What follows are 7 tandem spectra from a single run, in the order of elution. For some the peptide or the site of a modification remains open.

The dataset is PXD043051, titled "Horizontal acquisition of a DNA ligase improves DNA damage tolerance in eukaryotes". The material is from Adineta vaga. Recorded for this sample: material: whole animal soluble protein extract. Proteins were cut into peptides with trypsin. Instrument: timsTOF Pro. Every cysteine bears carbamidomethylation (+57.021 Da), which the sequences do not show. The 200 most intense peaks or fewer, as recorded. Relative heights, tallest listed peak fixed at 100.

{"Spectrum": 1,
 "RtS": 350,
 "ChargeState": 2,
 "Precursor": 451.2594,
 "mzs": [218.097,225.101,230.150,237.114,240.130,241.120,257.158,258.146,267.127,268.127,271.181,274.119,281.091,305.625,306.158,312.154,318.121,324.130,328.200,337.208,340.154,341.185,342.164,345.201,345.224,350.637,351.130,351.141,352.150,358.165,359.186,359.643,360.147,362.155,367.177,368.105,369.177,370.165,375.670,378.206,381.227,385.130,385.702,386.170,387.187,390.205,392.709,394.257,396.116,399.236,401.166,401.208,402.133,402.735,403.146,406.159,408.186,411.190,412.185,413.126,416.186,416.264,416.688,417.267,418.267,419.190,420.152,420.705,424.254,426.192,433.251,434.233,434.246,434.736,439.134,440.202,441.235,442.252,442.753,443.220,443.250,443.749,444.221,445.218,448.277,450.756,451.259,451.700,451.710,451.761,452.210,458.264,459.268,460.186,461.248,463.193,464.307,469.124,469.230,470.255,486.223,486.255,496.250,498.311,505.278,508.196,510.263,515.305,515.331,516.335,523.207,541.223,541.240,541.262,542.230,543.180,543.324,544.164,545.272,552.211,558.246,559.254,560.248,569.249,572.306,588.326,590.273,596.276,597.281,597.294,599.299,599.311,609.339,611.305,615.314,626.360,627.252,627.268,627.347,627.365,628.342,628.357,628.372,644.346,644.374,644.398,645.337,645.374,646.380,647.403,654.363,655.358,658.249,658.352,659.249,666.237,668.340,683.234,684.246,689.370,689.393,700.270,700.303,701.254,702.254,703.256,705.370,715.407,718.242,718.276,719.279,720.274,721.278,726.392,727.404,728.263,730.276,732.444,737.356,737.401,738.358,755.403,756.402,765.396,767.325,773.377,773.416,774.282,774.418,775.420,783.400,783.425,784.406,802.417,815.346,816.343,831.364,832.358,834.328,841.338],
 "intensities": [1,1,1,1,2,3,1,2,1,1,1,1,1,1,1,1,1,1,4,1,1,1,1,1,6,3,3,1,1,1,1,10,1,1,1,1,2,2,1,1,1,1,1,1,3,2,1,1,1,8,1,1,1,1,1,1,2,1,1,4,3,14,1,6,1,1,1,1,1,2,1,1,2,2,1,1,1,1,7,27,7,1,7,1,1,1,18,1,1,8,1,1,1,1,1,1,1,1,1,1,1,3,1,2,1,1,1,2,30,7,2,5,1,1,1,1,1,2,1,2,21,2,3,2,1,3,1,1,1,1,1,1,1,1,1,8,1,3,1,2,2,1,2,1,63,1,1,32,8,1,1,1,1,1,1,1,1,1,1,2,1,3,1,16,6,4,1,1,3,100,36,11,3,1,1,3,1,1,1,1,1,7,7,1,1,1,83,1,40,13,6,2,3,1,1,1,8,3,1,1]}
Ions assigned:
345.224: y3 +GIR
416.264: y4 +A
515.331: y5 +V
644.374: y6 +E
773.416: y7 +E
258.146: b2 +KE
387.187: b3 +E
486.255: b4 +V
727.404: b7 +AGI
271.181: y2-NH3
328.200: y3-NH3
399.236: y4-NH3
498.311: y5-NH3
626.360: y6-H2O
627.347: y6-NH3
755.403: y7-H2O
378.206: y7-H2O²⁺
240.130: b2-H2O
241.120: b2-NH3
369.177: b3-H2O
370.165: b3-NH3
469.230: b4-NH3
597.294: b6-NH3
230.150: a2
359.186: a3
458.264: a4
442.252: parent-H2O²⁺
442.753: parent-NH3²⁺
451.259: parent²⁺
417.267: y4 iso1
418.267: y4 iso2
451.761: parent²⁺ iso1
516.335: y5 iso1
645.374: y6 iso1
646.380: y6 iso2
774.418: y7 iso1
775.420: y7 iso2
Candidate peptides:
  KEEVAGIR: probable
Mass error: +1.5 ppm
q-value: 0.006
Probably mixed in: AICDHMR, charge 2, m/z 451.70; its peaks: y2 306.158, y3 443.220, b4 460.186, y4 558.246, y5 718.276, y6 831.364

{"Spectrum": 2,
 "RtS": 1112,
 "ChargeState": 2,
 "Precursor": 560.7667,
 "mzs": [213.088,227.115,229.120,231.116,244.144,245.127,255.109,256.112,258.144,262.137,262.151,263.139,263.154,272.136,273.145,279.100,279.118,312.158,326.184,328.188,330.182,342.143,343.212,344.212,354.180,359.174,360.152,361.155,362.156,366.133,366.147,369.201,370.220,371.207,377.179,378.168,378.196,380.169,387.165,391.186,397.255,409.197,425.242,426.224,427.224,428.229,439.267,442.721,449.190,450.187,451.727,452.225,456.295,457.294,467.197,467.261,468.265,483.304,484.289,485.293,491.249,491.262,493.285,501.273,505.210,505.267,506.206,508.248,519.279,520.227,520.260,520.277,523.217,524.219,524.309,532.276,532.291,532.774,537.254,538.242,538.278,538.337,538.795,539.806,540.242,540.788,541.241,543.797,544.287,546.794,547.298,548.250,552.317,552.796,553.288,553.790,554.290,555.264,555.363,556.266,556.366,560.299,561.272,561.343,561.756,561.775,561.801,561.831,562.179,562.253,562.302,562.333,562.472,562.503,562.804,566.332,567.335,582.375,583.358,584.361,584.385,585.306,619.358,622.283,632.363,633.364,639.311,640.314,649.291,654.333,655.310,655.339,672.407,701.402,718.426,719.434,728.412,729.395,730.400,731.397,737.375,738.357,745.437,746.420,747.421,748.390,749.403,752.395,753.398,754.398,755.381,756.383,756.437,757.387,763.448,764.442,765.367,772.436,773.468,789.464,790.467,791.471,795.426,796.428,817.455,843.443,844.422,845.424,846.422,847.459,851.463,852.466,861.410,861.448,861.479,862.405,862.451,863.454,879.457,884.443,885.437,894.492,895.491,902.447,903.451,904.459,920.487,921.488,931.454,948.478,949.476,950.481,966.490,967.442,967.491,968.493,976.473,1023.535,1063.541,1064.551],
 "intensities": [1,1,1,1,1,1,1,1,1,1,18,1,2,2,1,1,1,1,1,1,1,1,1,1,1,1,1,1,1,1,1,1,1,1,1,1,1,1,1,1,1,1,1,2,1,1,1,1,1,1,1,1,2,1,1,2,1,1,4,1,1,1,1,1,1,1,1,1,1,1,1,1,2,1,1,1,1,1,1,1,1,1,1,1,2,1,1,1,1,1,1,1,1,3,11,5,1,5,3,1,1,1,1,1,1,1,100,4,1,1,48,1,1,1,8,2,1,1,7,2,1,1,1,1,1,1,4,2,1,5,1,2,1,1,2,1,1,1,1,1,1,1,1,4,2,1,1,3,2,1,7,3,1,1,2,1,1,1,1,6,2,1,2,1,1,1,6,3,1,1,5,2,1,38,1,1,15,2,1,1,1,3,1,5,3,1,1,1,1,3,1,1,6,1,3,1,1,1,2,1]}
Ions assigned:
369.201: y3 +GHR
426.224: y4 +G
555.264: y5 +E
654.333: y6 +V
755.381: y7 +T
378.196: y7²⁺
902.447: y8 +F
451.727: y8²⁺
366.147: b3 +SMF
467.197: b4 +T
409.197: y4-NH3
537.254: y5-H2O
538.242: y5-NH3
737.375: y7-H2O
738.357: y7-NH3
884.443: y8-H2O
442.721: y8-H2O²⁺
508.248: y9-H2O²⁺
449.190: b4-H2O
548.250: b5-H2O
427.224: y4 iso1
556.266: y5 iso1
655.339: y6 iso1
756.383: y7 iso1
757.387: y7 iso2
903.451: y8 iso1
904.459: y8 iso2
Candidate peptides:
  SMFTVEGGHR: probable
Mass error: +5.1 ppm
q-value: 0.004

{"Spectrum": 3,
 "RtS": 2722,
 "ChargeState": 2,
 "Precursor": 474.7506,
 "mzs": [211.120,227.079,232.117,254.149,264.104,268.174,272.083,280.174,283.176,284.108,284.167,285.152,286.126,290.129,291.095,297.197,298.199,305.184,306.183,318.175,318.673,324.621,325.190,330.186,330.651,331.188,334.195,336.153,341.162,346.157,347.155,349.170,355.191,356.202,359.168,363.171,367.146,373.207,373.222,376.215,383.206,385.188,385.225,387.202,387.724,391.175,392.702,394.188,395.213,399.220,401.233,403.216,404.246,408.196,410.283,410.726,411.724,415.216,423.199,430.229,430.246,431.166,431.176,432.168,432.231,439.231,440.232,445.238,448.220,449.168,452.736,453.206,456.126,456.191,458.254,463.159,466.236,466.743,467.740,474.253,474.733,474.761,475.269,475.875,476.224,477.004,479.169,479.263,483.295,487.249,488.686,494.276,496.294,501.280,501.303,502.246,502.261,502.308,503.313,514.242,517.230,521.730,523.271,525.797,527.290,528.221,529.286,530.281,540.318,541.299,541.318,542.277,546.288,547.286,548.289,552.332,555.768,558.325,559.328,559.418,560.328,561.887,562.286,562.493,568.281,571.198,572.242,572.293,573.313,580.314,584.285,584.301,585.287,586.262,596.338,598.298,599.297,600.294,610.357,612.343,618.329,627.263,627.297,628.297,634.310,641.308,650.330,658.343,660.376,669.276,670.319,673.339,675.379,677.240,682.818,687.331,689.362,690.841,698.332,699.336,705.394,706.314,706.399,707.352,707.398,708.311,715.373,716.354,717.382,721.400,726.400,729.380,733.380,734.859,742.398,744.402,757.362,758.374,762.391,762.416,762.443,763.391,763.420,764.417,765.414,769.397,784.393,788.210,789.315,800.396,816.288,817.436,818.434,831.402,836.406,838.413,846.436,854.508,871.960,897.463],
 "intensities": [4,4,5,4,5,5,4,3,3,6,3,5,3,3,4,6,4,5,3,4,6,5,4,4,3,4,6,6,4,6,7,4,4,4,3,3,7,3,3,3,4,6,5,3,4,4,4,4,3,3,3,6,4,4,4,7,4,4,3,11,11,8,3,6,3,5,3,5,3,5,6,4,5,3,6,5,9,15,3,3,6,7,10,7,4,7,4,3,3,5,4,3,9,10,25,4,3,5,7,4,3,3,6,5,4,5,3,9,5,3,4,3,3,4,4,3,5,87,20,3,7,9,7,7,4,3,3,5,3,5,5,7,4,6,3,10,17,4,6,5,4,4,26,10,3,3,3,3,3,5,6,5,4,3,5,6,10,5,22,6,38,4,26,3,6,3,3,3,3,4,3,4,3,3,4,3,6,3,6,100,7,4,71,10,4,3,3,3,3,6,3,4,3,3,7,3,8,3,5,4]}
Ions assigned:
305.184: y3 +ASK
501.303: y5 +PV
558.325: y6 +G
705.394: y7 +F
762.416: y8 +G
391.175: b3 +WGF
483.295: y5-H2O
540.318: y6-H2O
541.299: y6-NH3
744.402: y8-H2O
466.236: parent-NH3²⁺
254.149: int GPV
325.190: int GPVA
502.308: y5 iso1
559.328: y6 iso1
560.328: y6 iso2
706.399: y7 iso1
707.398: y7 iso2
763.420: y8 iso1
764.417: y8 iso2
765.414: y8 iso3
Candidate peptides:
  WGFGPVASK: probable
Mass error: +0.2 ppm
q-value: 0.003

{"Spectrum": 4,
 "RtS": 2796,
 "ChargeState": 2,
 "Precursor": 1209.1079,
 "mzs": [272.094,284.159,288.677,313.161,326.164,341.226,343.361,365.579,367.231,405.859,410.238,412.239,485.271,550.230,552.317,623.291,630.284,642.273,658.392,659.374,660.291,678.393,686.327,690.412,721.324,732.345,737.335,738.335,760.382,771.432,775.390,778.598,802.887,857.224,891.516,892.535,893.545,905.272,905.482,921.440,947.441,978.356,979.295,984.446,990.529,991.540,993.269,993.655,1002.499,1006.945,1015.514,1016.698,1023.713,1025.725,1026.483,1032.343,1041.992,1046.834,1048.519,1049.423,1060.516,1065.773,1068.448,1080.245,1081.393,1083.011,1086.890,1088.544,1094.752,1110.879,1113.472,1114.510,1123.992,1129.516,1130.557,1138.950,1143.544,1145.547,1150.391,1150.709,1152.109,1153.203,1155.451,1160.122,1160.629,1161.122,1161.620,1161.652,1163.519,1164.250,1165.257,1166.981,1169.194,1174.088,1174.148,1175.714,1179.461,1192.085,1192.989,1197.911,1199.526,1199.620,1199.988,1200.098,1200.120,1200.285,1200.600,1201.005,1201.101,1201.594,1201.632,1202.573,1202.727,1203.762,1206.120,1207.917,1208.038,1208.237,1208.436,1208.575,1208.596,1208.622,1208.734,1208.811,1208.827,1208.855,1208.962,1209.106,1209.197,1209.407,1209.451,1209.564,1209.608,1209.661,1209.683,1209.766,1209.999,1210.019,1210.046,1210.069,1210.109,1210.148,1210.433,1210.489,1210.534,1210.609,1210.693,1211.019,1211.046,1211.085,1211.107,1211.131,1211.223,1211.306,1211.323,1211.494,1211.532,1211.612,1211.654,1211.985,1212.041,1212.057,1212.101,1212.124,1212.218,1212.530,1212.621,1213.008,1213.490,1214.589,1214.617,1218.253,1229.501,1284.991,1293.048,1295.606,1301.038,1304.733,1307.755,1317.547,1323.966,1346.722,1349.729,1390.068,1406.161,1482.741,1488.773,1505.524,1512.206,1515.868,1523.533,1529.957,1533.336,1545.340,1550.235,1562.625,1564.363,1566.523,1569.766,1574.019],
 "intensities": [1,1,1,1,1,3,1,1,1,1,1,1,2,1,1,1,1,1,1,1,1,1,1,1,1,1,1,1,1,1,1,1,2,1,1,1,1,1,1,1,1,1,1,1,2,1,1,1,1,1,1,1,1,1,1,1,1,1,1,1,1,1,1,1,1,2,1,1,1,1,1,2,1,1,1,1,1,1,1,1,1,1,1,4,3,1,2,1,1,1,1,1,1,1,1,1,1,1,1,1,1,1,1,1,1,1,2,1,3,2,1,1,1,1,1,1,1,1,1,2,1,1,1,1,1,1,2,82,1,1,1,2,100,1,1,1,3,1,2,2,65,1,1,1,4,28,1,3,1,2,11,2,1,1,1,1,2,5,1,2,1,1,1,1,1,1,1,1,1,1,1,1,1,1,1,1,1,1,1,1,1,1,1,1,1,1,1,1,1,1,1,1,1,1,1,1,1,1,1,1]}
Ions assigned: no assignments
Candidate peptides: not identified

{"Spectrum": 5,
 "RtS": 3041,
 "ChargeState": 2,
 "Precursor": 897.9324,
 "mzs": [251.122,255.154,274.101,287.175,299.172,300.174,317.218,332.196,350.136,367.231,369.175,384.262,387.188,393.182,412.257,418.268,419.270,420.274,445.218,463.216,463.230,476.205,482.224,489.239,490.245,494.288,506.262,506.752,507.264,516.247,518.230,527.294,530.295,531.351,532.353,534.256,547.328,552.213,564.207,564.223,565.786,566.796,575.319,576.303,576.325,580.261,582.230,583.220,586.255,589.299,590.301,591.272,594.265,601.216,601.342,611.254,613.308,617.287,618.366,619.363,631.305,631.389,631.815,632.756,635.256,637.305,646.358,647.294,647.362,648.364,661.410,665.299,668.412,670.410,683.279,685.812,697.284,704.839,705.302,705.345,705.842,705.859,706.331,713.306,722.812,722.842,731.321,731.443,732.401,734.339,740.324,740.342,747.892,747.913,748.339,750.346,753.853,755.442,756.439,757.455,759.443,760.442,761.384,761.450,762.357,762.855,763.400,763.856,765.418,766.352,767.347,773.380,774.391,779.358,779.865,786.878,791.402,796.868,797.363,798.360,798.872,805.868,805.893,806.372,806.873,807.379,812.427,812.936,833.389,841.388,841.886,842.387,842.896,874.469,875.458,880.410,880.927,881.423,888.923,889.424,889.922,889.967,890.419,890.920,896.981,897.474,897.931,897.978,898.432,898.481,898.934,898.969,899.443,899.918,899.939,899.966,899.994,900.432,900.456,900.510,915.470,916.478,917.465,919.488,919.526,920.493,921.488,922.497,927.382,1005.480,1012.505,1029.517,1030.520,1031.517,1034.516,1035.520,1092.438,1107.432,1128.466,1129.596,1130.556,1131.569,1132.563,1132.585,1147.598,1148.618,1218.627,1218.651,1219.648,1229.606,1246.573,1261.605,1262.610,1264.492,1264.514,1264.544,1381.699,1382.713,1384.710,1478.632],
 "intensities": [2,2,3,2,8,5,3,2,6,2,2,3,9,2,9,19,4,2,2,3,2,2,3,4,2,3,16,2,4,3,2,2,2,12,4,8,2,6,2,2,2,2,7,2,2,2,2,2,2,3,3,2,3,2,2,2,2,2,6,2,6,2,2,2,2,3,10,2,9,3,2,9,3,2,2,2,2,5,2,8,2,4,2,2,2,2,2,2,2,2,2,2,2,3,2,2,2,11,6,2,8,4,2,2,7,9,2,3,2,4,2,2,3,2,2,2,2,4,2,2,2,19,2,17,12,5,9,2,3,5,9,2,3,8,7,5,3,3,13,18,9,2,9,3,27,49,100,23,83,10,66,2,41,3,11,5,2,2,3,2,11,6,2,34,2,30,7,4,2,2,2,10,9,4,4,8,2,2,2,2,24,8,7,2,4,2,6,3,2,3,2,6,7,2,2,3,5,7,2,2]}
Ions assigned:
317.218: y3 +LGK
418.268: y4 +T
531.351: y5 +I
755.442: y7 +AH[+15.9949]
915.470: y8 +C
1029.517: y9 +N
1130.556: y10 +T
565.786: y10²⁺
1261.605: y11 +M
631.305: y11²⁺
704.839: y12²⁺ +F
762.357: y13²⁺ +D
805.868: y14²⁺ +S
841.388: y15²⁺ +A
387.188: b4
534.256: b5 +F
665.299: b6 +M
766.352: b7 +T
1264.514: b11
632.756: b11²⁺
1478.632: b13 +IT
506.262: y9-H2O²⁺
506.752: y9-NH3²⁺
796.868: y14-H2O²⁺
369.175: b4-H2O
516.247: b5-H2O
748.339: b7-H2O
637.305: a6
888.923: parent-H2O²⁺
889.424: parent-NH3²⁺
897.931: parent²⁺
350.136: int SDF
419.270: y4 iso1
420.274: y4 iso2
532.353: y5 iso1
705.345: y12²⁺ iso1
705.842: y12²⁺ iso2
756.439: y7 iso1
762.855: y13²⁺ iso1
797.363: y14-H2O²⁺ iso1
806.372: y14²⁺ iso1
806.873: y14²⁺ iso2
807.379: y14²⁺ iso3
841.886: y15²⁺ iso1
842.387: y15²⁺ iso2
842.896: y15²⁺ iso3
889.922: parent-NH3²⁺ iso1
890.419: parent-NH3²⁺ iso2
890.920: parent-NH3²⁺ iso3
898.432: parent²⁺ iso1
898.934: parent²⁺ iso2
899.443: parent²⁺ iso3
916.478: y8 iso1
1030.520: y9 iso1
1031.517: y9 iso2
1131.569: y10 iso1
1132.563: y10 iso2
1262.610: y11 iso1
Candidate peptides:
  LASDFMTNCAH[+15.9949]ITLGK: secure
Mass error: +3.5 ppm

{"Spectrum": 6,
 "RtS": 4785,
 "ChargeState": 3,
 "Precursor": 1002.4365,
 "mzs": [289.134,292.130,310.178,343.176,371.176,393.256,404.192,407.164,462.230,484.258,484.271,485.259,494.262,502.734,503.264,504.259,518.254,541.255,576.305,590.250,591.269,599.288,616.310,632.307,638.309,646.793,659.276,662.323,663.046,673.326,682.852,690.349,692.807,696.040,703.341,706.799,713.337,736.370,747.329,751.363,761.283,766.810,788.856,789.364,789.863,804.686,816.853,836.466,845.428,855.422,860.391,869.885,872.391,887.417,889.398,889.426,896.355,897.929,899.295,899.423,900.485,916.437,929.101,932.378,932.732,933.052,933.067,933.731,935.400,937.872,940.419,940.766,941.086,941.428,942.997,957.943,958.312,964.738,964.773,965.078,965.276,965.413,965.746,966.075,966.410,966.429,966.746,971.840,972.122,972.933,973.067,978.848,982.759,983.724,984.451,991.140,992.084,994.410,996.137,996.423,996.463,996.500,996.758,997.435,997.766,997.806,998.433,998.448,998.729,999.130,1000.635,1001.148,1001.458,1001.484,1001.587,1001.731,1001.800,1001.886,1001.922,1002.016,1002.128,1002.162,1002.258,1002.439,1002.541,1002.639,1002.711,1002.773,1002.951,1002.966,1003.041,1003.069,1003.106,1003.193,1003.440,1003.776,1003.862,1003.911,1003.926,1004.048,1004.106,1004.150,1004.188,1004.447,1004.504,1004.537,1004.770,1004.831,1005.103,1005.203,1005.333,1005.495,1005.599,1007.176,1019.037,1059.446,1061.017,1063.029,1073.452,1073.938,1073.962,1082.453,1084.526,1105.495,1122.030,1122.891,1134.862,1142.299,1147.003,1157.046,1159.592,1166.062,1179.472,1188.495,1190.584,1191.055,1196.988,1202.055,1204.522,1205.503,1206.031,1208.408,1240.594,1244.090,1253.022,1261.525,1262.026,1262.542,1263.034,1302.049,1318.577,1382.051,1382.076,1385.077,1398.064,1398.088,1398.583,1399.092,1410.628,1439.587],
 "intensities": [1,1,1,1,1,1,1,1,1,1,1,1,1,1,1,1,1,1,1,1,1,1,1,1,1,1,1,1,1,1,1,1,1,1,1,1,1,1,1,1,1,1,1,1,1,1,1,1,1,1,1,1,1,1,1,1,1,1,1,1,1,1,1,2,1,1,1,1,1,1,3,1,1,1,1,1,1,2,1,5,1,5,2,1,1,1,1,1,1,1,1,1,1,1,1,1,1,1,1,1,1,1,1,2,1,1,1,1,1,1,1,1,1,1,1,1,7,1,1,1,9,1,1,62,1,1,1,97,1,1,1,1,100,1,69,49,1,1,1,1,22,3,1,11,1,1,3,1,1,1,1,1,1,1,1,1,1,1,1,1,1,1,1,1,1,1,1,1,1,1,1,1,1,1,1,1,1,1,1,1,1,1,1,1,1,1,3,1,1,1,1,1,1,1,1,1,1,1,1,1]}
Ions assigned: no assignments
Candidate peptides: unidentified

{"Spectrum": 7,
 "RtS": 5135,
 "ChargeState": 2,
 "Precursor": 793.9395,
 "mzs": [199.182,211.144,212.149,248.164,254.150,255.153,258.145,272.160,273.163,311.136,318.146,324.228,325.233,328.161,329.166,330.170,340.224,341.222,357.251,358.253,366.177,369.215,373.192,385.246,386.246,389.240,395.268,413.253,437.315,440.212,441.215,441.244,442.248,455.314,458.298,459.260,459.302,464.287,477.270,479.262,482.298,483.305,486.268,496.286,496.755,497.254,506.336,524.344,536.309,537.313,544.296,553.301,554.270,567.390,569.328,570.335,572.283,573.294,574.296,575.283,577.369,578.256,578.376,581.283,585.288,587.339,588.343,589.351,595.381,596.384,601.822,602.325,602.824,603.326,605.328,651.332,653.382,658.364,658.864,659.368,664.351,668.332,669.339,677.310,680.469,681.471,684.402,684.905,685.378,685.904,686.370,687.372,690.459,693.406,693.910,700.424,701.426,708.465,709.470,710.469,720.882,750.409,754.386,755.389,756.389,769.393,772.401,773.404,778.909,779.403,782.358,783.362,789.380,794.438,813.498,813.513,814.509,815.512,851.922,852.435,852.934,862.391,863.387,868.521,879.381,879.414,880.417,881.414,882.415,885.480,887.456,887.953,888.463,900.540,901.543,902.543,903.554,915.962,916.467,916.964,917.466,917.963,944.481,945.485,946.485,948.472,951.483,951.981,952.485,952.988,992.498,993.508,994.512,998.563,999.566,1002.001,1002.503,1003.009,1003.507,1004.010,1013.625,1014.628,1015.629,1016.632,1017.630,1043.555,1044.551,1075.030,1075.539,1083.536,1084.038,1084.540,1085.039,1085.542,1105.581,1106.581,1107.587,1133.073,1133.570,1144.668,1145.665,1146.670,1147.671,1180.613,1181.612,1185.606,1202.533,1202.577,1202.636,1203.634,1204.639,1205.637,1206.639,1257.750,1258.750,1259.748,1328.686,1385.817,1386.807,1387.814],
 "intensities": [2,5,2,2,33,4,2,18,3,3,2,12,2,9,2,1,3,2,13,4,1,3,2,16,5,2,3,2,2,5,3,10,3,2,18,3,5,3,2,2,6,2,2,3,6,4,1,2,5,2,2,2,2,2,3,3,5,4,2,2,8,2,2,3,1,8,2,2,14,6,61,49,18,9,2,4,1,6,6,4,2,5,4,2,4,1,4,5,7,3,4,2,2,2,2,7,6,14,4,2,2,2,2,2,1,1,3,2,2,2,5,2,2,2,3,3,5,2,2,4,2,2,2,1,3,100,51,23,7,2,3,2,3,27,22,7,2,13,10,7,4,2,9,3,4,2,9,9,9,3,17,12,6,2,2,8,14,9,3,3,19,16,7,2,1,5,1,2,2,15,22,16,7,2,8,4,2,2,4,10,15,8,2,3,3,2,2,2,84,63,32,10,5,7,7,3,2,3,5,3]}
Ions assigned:
581.283: y4
782.358: y6 +NS
879.414: y7 +P
440.212: y7²⁺
992.498: y8 +L
496.755: y8²⁺
1105.581: y9 +L
553.301: y9²⁺
1202.636: y10 +P
601.822: y10²⁺
658.364: y11²⁺ +I
272.160: b3 +ASL
385.246: b4 +I
482.298: b5 +P
595.381: b6 +L
708.465: b7 +L
862.391: y7-NH3
544.296: y9-H2O²⁺
1185.606: y10-NH3
254.150: b3-H2O
464.287: b5-H2O
577.369: b6-H2O
690.459: b7-H2O
357.251: a4
567.390: a6
680.469: a7
211.144: int IP
324.228: int LIP
437.315: int LIPL
255.153: b3-H2O iso1
273.163: b3 iso1
325.233: int LIP iso1
358.253: a4 iso1
386.246: b4 iso1
483.305: b5 iso1
497.254: y8²⁺ iso1
578.376: b6-H2O iso1
596.384: b6 iso1
602.325: y10²⁺ iso1
602.824: y10²⁺ iso2
603.326: y10²⁺ iso3
658.864: y11²⁺ iso1
659.368: y11²⁺ iso2
681.471: a7 iso1
709.470: b7 iso1
710.469: b7 iso2
783.362: y6 iso1
863.387: y7-NH3 iso1
880.417: y7 iso1
881.414: y7 iso2
882.415: y7 iso3
993.508: y8 iso1
994.512: y8 iso2
1106.581: y9 iso1
1107.587: y9 iso2
1203.634: y10 iso1
1204.639: y10 iso2
1205.637: y10 iso3
Candidate peptides:
  ASLIPLLPNSFQMR: secure
Mass error: -0.4 ppm
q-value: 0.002
Probably mixed in: IVYTAGAFDLFHVGHVDFLEK, charge 3, m/z 793.41; its peaks: y3 389.240, b4 477.270, y4 536.309, b6 605.328, y5 651.332, y8 944.481, y9 1043.555, y10 1180.613